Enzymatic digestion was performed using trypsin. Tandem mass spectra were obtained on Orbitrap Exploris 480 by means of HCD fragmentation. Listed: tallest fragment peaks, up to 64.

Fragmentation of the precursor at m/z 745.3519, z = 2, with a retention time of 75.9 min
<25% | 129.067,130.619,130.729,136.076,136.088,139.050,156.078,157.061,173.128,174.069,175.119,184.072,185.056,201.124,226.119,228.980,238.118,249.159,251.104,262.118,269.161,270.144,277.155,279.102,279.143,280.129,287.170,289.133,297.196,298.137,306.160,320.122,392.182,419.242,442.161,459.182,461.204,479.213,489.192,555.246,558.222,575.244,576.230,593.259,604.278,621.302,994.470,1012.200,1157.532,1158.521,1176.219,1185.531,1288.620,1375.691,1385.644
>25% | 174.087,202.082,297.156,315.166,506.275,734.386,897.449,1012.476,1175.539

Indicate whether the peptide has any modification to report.
No, nothing to report.

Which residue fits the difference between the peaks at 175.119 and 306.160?
Observed difference: 131.041. Matching residue: methionine (M). Residue mass: 131.040.

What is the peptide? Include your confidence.
1) NSLYDYLDSIMR, probability 99%

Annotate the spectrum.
[(175.119, "y1"), (306.160, "y2"), (419.242, "y3"), (506.275, "y4"), (621.302, "y5"), (734.386, "y6"), (897.449, "y7"), (1012.476, "y8"), (1175.539, "y9"), (1288.620, "y10"), (202.082, "b2"), (315.166, "b3"), (593.259, "b5"), (289.133, "y2-NH3"), (604.278, "y5-NH3"), (994.470, "y8-H2O"), (1157.532, "y9-H2O"), (1158.521, "y9-NH3"), (184.072, "b2-H2O"), (185.056, "b2-NH3"), (297.156, "b3-H2O"), (298.137, "b3-NH3"), (461.204, "b4-NH3"), (575.244, "b5-H2O"), (576.230, "b5-NH3"), (174.087, "a2"), (287.170, "a3"), (173.128, "internal SL-CO"), (201.124, "internal SL"), (249.159, "internal LY-CO"), (277.155, "internal LY"), (392.182, "internal LYD"), (442.161, "internal YDY"), (479.213, "internal SLYD"), (555.246, "internal LYDY"), (136.076, "imm Y")]

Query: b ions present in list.
b2, b3 and b5.

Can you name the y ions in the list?
y1, y2, y3, y4, y5, y6, y7, y8, y9 and y10.

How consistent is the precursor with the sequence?
We calculate m/z 745.3532, so the error is -1.8 ppm.